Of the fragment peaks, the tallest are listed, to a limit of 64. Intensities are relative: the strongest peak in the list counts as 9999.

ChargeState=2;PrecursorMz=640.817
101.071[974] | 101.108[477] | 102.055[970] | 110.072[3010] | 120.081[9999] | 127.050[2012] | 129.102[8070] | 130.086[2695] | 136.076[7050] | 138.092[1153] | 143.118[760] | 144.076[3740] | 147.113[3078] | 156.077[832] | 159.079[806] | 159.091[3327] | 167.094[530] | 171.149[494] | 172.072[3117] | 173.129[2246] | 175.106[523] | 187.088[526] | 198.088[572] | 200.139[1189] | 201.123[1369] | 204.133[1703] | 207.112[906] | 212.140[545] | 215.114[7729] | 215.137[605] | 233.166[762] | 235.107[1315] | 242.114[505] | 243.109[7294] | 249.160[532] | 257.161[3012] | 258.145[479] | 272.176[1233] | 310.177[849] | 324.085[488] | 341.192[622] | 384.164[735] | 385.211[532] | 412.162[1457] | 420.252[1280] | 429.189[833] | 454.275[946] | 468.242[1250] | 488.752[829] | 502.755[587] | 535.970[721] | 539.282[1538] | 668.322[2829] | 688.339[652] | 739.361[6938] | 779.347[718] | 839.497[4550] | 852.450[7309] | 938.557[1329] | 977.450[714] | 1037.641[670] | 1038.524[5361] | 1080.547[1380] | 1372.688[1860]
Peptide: [+57.0215]-NAWIAEAGTYK, probability 85%
Formula: C58H85N15O18
Cleavages seen: 9 of 10
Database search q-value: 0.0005
Protein: Beta-glucosidase (SAMN05444388_104193, A0A1M5MJ24)
Location: 762-772
Taxon: Flavobacterium johnsoniae
Precursor neutral mass: 1279.619 Da
Order not shown by the fragments: G8-T9
Peak labels:
- 101.108: imm K
- 102.055: imm E
- 129.102: y1-H2O
- 130.086: y1-NH3
- 136.076: imm Y
- 144.076: a1
- 147.113: y1
- 159.091: imm W
- 172.072: b1
- 215.114: a2
- 243.109: b2
- 310.177: y2
- 385.211: int. IAEA
- 412.162: b3-NH3
- 429.189: b3
- 468.242: y4
- 539.282: y5
- 668.322: y6
- 739.361: y7
- 852.450: y8
- 1038.524: y9

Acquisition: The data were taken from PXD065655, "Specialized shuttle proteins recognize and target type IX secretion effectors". Organism of origin: Flavobacterium johnsoniae. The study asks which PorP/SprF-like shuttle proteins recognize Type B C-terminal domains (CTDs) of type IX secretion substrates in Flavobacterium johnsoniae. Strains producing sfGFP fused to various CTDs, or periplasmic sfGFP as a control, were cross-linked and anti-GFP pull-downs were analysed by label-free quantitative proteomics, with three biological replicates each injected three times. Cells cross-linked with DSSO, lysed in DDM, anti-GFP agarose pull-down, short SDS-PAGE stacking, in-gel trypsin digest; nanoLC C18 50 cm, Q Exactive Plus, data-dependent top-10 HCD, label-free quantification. Recorded for this sample: strain: CJ1827 (streptomycin-resistant derivative of ATCC 17061); material: cell lysate; medium: Casitone Yeast Extract (CYE); extract: anti-GFP co-immunoprecipitation after DSSO cross-linking. Cleaved with trypsin. The peptides were measured on Q Exactive Plus. Processing: isotope clusters collapsed and converted to charge 1; other peaks left as measured.